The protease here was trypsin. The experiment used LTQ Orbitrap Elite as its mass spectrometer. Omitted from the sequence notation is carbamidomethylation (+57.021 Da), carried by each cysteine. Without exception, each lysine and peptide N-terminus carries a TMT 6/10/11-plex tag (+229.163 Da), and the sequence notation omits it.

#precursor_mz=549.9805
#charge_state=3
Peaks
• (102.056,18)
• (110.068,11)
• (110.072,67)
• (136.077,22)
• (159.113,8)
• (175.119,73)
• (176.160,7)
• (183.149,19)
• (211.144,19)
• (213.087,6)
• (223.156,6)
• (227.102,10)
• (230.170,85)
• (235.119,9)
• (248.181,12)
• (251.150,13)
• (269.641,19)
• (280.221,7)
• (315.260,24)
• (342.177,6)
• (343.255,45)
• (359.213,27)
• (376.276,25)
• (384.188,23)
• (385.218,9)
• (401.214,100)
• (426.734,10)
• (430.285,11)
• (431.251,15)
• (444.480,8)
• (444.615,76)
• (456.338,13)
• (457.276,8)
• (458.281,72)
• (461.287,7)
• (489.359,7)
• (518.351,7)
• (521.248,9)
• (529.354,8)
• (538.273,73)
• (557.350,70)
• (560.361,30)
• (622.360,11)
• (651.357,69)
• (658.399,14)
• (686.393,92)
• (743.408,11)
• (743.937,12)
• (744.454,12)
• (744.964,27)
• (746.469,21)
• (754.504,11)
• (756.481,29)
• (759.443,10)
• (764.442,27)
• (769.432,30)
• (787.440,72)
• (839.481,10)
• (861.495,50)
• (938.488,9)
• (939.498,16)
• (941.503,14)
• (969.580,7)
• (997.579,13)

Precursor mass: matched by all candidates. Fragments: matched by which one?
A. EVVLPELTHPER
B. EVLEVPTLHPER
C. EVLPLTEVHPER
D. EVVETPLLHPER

D, which is EVVETPLLHPER.

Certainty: confident, 99%
Fragment matches: 175.119 is y1; 401.214 is y3; 538.273 is y4; 269.641 is y4 2+; 651.357 is y5; 764.442 is y6; 861.495 is y7; 431.251 is y7 2+; 359.213 is b1; 458.281 is b2; 557.350 is b3; 686.393 is b4; 787.440 is b5; 997.579 is b7; 384.188 is y3-NH3; 521.248 is y4-NH3; 769.432 is b5-H2O; 430.285 is a2; 529.354 is a3; 658.399 is a4; 759.443 is a5; 969.580 is a7; 183.149 is internal PL-CO; 211.144 is internal PL; 223.156 is internal LH-CO; 227.102 is internal PE; 235.119 is internal HP; 251.150 is internal LH; 461.287 is internal PLLH; 102.056 is immonium E; 110.072 is immonium H; 230.170 is cleaved tag